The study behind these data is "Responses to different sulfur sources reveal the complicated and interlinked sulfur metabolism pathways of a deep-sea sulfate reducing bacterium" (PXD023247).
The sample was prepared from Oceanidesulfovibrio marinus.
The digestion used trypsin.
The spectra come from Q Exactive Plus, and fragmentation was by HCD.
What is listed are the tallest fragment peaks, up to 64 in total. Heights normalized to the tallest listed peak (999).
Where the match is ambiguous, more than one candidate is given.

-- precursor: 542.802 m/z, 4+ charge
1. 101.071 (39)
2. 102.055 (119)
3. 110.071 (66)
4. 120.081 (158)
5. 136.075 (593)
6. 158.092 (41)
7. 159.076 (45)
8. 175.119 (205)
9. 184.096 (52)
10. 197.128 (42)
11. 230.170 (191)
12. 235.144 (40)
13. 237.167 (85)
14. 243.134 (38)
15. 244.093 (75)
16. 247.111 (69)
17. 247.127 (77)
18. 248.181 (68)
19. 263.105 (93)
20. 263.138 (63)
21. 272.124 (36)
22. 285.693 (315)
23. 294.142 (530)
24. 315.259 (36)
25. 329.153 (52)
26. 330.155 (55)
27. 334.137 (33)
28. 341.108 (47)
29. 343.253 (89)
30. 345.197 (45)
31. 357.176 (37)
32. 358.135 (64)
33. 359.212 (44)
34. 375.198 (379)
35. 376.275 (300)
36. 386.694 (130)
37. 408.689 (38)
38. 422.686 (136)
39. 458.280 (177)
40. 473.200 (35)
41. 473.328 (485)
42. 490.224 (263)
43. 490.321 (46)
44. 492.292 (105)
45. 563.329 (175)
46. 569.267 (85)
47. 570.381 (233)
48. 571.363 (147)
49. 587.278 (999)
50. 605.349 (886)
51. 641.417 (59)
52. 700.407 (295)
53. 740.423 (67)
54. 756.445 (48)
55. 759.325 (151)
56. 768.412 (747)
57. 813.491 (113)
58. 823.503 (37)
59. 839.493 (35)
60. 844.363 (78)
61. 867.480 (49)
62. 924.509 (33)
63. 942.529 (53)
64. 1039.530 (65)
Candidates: {"(tmt)-EVLELENDQIDAPPK(tmt)": "almost certain"}
Modified residues: a TMT 6/10/11-plex tag on the N-terminus and a TMT 6/10/11-plex tag on K15
Chemical formula: C90[13C]8H160N20[15N]2O32
Theoretical neutral mass: 2167.1778 Da
Share of listed intensity explained: 28%
Bond coverage: 11 of 14
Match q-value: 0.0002
Source protein: Chemotaxis protein CheW (DQK91_17860, A0A6P1ZCW9)
Protein's organism: Oceanidesulfovibrio marinus
Measured neutral mass: 2167.179 Da
Annotation: {"101.071": "immonium Q", "102.055": "immonium E", "230.170": "cleaved tag", "237.167": "y(2)++", "285.693": "y(3)++", "357.176": "LEN internal", "358.135": "NDQ internal", "359.212": "b(1)", "376.275": "y(1)", "458.280": "b(2)", "473.328": "y(2)", "570.381": "y(3)", "571.363": "b(3)", "641.417": "y(4)", "700.407": "b(4)", "756.445": "y(5)", "813.491": "b(5)", "942.529": "b(6)"}